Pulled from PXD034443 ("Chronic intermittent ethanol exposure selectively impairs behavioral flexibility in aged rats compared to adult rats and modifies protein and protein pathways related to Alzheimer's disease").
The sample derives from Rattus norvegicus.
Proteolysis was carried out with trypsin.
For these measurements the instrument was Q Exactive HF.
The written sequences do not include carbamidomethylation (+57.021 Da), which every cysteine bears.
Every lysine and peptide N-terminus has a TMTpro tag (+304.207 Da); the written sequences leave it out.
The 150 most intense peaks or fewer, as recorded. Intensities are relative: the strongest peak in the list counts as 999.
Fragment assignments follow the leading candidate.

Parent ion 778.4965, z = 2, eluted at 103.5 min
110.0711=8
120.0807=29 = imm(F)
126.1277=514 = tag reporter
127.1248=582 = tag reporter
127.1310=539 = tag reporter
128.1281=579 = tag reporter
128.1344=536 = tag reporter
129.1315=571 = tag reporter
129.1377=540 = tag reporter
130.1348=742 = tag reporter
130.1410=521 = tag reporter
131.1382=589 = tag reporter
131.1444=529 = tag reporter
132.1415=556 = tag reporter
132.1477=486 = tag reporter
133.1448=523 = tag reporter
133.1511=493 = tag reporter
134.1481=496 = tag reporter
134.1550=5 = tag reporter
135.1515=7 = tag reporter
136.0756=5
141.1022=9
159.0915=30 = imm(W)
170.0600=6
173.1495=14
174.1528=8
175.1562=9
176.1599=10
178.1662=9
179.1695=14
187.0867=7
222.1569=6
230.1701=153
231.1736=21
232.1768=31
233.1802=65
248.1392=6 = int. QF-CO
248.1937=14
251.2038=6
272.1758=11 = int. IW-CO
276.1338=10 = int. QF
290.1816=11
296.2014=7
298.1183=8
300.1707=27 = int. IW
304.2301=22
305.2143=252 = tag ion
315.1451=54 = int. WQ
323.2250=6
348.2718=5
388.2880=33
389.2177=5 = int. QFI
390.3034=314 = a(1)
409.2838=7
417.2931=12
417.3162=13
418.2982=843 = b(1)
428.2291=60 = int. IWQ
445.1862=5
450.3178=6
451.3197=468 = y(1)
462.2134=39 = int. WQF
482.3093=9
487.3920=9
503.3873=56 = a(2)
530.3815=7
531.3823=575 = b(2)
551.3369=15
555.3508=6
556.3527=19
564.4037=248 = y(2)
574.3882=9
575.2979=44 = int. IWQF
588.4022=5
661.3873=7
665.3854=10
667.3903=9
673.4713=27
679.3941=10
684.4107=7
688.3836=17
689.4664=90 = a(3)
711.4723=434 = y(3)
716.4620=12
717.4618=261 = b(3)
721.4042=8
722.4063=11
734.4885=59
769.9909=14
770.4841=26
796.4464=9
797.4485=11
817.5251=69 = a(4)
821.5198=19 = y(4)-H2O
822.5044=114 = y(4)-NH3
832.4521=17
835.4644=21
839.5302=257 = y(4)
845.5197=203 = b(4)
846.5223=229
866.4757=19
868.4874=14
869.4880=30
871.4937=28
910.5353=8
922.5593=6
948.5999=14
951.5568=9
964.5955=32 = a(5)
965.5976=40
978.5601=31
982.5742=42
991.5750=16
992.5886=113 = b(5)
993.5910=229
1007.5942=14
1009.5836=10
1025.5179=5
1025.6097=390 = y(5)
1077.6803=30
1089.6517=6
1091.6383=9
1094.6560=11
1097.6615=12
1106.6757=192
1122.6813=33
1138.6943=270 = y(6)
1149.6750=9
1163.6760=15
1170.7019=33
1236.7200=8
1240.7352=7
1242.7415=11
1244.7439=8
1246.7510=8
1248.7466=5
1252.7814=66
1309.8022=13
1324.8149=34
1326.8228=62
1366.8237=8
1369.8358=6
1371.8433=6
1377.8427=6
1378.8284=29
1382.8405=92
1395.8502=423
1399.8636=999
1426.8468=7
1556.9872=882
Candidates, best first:
* IIWQFIK | 0.99
Theoretical neutral mass: 1554.9783 Da
Share of listed intensity explained: 75%
Bond coverage: 6 of 6
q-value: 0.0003
Residues the ladder does not order: none